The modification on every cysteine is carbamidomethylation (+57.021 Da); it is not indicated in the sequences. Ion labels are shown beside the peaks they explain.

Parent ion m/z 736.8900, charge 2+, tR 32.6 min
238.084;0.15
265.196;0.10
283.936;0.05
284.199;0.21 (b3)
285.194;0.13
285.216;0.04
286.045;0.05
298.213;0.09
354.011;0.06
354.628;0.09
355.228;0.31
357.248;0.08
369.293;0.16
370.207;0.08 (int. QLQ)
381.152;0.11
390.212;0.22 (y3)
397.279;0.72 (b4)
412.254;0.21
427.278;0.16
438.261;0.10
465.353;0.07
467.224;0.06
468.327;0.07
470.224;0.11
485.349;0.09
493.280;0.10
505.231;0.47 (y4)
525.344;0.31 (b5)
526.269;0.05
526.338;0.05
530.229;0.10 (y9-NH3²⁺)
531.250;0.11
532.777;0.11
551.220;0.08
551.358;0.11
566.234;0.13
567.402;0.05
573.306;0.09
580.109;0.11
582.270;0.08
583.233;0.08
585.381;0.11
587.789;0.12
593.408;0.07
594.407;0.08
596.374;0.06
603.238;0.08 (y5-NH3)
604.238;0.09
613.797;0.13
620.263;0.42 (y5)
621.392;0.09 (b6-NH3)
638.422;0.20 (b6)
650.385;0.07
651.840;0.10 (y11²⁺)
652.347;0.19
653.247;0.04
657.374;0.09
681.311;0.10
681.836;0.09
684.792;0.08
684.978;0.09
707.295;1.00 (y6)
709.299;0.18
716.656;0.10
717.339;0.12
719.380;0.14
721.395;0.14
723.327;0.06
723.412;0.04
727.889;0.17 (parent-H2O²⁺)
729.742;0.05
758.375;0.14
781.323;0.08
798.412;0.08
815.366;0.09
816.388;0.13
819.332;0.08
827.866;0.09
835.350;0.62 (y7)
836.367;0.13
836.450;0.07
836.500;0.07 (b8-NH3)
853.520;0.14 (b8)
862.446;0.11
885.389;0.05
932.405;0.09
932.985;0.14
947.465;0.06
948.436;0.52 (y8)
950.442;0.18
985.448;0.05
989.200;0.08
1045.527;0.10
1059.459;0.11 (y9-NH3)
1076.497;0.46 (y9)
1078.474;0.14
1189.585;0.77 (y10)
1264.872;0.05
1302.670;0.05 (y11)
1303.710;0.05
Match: AVLLQLQSN[Deamidated]DQSR (confidence 98%)
Modified residues: deamidation on N9
Precursor mass error: +1.6 ppm
Intensity explained: 47%
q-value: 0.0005
Protein: Probable periplasmic serine endoprotease DegP-like (htrA, P0C114)
Protein positions: 492-504
Taxon: Brucella abortus
Order taken from the database: A1-V2, Q11-R13

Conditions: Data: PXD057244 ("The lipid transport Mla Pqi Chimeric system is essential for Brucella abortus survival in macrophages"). The specimen is from Brucella abortus. Proteolysis was carried out with trypsin. MS instrument: timsTOF Pro.